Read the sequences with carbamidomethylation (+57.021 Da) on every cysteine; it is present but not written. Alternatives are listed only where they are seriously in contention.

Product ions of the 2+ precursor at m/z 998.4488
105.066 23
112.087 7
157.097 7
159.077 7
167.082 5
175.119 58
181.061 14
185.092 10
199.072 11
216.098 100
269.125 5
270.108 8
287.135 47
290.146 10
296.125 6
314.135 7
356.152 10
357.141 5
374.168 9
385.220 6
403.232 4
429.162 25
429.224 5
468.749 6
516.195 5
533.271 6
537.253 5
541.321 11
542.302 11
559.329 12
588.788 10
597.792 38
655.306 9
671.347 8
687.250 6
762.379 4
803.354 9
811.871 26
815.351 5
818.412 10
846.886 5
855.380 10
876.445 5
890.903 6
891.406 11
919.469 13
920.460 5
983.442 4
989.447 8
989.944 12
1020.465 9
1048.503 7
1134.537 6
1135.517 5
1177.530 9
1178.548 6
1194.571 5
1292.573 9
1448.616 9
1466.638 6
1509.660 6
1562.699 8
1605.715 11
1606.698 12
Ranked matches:
1. SQASPSEDEETFELRDR: secure
PTMs: none | Explained intensity: 77% | Residues whose order the peaks leave open: S1-Q2, P5-E7, E10-E13, L14-R15
Identified fragments:
R-NH3 immonium: 112.087
SP-CO internal: 157.097
AS internal: 159.077
SP-H2O internal: 167.082
y1: 175.119
SP internal: 185.092
b2-NH3: 199.072
b2: 216.098
b3-H2O: 269.125
b3-NH3: 270.108
b3: 287.135
y2: 290.146
PSE-H2O internal: 296.125
PSE internal: 314.135
b4-NH3: 357.141
b4: 374.168
LRD internal: 385.220
PSED internal: 429.162
y3-NH3: 429.224
y8++: 533.271
y4-H2O: 541.321
y4-NH3: 542.302
y4: 559.329
y9-H2O++: 588.788
y9++: 597.792
y10++: 655.306
y5-NH3: 671.347
PSEDEE internal: 687.250
y13-NH3++: 803.354
y13++: 811.871
y6-NH3: 818.412
y14++: 855.380
y15++: 890.903
y15++ isotope: 891.406
y7-NH3: 919.469
prec-H2O++: 989.447
prec-NH3++: 989.944
y8-NH3: 1048.503
y9: 1194.571
y10-NH3: 1292.573
y13-NH3: 1605.715

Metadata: Recorded for this sample: run type: standard. Method used for fragmentation: HCD. No biological sample was used; the peptides were synthesised.